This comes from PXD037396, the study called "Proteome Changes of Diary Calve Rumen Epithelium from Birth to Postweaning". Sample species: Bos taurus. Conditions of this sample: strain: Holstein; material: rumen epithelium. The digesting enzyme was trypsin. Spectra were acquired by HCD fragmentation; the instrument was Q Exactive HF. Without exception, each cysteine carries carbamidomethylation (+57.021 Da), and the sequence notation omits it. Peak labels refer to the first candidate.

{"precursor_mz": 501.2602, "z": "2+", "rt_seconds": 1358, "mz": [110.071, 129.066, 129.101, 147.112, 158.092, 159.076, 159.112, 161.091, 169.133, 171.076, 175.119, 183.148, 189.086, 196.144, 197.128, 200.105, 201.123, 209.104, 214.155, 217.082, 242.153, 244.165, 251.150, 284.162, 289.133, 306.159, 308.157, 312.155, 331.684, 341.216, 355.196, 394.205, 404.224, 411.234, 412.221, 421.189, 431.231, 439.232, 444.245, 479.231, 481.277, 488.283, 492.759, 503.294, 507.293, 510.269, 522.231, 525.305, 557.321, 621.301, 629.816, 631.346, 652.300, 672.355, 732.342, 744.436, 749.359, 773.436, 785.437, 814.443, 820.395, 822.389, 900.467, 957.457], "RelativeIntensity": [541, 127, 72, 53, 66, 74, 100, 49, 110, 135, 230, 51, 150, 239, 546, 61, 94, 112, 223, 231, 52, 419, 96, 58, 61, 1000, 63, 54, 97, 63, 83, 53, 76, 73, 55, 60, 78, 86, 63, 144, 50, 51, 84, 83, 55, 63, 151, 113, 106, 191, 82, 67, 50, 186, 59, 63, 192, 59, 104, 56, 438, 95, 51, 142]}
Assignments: 147.112 [y1 +K], 244.165 [y2 +P], 444.245 [y4 +AE], 672.355 [y6 +DI], 785.437 [y7 +I], 900.467 [y8 +D], 217.082 [b2 +TD], 129.101 [y1-H2O], 355.196 [y3-H2O], 312.155 [b3-H2O], 189.086 [a2]
Top candidate: TDIDIAEPK
Confidence: very high
PTMs: none
Elemental formula: C43H72N10O17
Bonds covered: 6 of 8
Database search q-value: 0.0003
From protein: AHNAK nucleoprotein (AHNAK, A0A3Q1NE82)
Organism: Bos taurus
Observed mass: 1000.506 Da